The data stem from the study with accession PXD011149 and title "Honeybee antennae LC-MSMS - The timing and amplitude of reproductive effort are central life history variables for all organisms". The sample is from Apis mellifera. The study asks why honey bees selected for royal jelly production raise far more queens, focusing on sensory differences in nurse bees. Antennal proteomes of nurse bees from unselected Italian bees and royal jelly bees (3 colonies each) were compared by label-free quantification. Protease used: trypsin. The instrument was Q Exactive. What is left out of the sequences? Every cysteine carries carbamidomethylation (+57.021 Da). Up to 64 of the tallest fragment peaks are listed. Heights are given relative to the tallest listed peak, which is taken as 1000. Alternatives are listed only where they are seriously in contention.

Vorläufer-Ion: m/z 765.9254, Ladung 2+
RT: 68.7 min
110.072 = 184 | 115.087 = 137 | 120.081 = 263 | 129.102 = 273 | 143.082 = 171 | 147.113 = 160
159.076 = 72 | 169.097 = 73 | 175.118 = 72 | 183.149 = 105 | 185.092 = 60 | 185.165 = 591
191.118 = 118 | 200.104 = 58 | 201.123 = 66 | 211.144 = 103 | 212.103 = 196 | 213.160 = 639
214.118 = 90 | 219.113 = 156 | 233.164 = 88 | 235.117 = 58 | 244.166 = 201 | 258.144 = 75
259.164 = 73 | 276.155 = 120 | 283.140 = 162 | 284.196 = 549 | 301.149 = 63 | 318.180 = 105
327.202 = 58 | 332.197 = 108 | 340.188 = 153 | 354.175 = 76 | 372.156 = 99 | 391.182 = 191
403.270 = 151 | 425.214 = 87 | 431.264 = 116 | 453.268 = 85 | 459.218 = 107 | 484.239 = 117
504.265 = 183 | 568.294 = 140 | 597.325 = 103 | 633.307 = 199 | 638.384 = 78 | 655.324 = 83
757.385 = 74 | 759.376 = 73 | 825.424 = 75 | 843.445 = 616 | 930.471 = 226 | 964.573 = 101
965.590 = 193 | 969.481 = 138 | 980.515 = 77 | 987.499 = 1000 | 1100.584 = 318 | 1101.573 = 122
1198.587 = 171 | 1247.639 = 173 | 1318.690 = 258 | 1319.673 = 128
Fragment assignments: y1 at 147.113, y2 at 276.155, y3 at 391.182, y4 at 504.265, y5 at 633.307, y7 at 843.445, y8 at 930.471, y9 at 987.499, y10 at 1100.584, y11 at 1247.639, y12 at 1318.690, b2 at 213.160, b3 at 284.196, b4 at 431.264, y1-H2O at 129.102, y2-H2O at 258.144, y9-H2O at 969.481, a2 at 185.165, a4 at 403.270, internal PI-CO at 183.149, internal SP at 185.092, internal AF-CO at 191.118, internal PI at 211.144, internal AF at 219.113, internal VAF at 318.180, internal AFI at 332.197, internal PIE at 340.188, internal PIEI at 453.268, internal PIEID at 568.294, F immonium at 120.081
Best hit: IVAFIGSPIEIDEK
Reliability: 99%
Chemical formula: C71H115N15O22 | Mass error: +1.4 ppm | Share of listed intensity explained: 67% | Source protein: 26S proteasome non-ATPase regulatory subunit 4 (409609, A0A7M7R3T3) | Protein positions: 108-121 | Species: Apis mellifera | Precursor neutral mass: 1529.836 Da